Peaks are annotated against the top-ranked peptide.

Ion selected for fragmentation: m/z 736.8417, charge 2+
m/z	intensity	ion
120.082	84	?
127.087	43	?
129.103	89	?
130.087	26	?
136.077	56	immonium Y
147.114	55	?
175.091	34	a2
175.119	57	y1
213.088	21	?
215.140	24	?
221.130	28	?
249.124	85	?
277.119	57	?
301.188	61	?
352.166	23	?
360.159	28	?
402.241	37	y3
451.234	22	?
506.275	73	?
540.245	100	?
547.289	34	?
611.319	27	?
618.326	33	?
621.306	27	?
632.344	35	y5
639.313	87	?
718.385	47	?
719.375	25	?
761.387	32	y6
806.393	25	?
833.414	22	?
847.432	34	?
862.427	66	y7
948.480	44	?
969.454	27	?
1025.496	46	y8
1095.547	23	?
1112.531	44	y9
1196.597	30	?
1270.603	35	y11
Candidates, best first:
1. AMGTSYTETELNR (99%)
Mods: none; Elemental formula: C60H97N17O24S; Explained intensity: 25%; Organism: Arabidopsis thaliana; Precursor neutral mass: 1471.669 Da; Order not shown by the fragments: A1-M2, G3-T4, T9-E10, L11-N12

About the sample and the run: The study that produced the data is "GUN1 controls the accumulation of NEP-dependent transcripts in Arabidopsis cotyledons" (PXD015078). Source organism: Arabidopsis thaliana. Experimental condition: strain: Col-0; genotype: wild type; material: seedlings (cotyledons); treatment: none (no lincomycin); time: 6 days after sowing; extract: soluble protein fraction. The proteins underwent trypsin digestion. MS used: Q Exactive.